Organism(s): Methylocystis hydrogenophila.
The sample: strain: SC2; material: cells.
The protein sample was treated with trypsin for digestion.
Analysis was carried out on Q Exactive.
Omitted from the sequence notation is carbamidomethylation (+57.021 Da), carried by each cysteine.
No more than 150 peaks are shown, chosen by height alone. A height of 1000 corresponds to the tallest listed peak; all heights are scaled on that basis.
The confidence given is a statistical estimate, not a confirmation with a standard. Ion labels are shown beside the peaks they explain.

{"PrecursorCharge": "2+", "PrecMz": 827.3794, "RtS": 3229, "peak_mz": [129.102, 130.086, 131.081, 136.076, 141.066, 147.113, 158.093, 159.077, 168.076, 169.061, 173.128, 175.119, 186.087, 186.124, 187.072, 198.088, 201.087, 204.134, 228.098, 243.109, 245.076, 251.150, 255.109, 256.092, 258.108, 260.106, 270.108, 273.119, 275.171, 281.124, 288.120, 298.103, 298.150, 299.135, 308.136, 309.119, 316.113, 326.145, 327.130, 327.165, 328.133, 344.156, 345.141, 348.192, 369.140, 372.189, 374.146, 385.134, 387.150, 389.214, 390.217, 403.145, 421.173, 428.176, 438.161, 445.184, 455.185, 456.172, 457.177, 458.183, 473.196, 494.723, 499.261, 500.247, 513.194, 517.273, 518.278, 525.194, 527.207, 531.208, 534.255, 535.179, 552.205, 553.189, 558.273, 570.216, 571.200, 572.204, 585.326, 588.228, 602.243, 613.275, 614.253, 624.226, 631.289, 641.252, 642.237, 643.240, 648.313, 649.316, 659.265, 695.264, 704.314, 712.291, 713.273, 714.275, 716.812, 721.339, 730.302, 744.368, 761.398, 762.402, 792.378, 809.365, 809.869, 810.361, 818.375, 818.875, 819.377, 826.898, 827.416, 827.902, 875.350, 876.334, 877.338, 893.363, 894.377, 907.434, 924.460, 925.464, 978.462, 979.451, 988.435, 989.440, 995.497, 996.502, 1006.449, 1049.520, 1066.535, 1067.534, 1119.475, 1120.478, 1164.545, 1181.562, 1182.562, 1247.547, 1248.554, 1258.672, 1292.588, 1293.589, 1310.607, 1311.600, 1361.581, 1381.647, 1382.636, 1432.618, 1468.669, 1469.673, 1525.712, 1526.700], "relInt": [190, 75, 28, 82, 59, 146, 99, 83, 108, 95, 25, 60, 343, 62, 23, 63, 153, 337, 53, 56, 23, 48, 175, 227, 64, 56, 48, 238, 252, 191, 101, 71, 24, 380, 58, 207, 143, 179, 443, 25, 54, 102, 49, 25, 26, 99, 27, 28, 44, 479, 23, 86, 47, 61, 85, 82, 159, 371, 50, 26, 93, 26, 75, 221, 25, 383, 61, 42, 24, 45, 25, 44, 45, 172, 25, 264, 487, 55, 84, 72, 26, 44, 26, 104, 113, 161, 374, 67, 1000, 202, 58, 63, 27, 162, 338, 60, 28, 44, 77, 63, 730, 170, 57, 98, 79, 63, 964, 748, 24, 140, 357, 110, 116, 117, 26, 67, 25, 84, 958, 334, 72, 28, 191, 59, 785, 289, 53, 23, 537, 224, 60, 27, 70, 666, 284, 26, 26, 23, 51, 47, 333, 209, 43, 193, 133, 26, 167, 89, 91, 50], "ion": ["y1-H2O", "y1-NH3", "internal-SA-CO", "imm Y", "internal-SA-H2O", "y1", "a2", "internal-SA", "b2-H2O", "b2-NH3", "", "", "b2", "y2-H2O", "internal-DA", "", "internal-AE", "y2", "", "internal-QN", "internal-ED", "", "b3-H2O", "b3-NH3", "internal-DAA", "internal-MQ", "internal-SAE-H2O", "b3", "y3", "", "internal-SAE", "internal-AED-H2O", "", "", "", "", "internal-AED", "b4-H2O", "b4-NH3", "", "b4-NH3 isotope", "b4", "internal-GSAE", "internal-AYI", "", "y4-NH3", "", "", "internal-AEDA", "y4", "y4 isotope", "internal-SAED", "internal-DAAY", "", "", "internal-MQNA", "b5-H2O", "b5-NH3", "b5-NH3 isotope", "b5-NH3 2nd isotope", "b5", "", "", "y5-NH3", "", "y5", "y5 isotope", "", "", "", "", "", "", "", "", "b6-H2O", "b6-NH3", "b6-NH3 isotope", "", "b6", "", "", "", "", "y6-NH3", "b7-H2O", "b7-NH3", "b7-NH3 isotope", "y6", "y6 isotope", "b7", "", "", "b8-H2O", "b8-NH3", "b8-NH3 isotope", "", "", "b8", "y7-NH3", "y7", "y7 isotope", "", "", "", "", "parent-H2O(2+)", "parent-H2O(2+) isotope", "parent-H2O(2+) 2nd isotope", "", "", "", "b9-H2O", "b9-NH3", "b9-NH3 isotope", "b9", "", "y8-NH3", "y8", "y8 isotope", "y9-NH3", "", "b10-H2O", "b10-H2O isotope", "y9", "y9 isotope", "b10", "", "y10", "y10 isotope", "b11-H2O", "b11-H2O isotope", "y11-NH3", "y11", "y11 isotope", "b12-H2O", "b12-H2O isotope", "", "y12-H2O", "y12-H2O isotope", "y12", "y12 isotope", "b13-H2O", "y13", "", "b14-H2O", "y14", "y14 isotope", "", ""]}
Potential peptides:
1. QGSAEDAAYIMQNAGK (near certain, 99%)
Modifications: none; Formula: C68H108N20O26S; Error: -1.3 ppm; Share of listed intensity explained: 84%; Neutral mass: 1652.744 Da; Residues the ladder does not order: Q1-G2